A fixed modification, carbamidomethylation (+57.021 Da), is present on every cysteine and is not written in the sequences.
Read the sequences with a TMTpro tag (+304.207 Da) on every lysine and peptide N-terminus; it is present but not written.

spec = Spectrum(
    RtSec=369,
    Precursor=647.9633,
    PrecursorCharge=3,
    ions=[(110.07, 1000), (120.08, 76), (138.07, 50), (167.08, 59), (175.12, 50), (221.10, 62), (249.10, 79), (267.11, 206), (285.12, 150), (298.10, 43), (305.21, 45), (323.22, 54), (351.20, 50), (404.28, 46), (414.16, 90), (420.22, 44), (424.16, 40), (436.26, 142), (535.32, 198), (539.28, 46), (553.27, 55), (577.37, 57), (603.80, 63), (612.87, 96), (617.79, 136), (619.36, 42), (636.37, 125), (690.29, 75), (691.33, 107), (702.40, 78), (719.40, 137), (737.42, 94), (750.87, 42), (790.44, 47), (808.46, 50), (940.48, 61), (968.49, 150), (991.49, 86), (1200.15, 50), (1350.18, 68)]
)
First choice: MVTTACHEFFEHE (0.99)
PTMs: only the fixed ones | Calculated monoisotopic mass: 1940.8722 Da | Share of listed intensity explained: 71% | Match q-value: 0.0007 | From protein: Protein S100-B (S100B, P04271) | Peptide ends: one end was not made by the enzyme | Stretches of unproven order: H12-E13
Peak labels: y2 at 285.12, y3 at 414.16, b1 at 436.26, b2 at 535.32, b3 at 636.37, b4 at 737.42, b5 at 808.46, b6 at 968.49, b7^2 at 553.27, b8^2 at 617.79, b9^2 at 691.33, y2-H2O at 267.11, y5-H2O at 690.29, b4-H2O at 719.40, b5-H2O at 790.44, internal-CH at 298.10, imm H at 110.07, imm F at 120.08, cleaved tag at 305.21

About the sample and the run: Origin (species): Homo sapiens. Experimental condition: run type: fraction series; material: spinal cord tissue; extract: high-pH reversed-phase peptide fraction; fraction: 86. Digestion: trypsin. Spectra from Orbitrap Astral, fragmentation method HCD.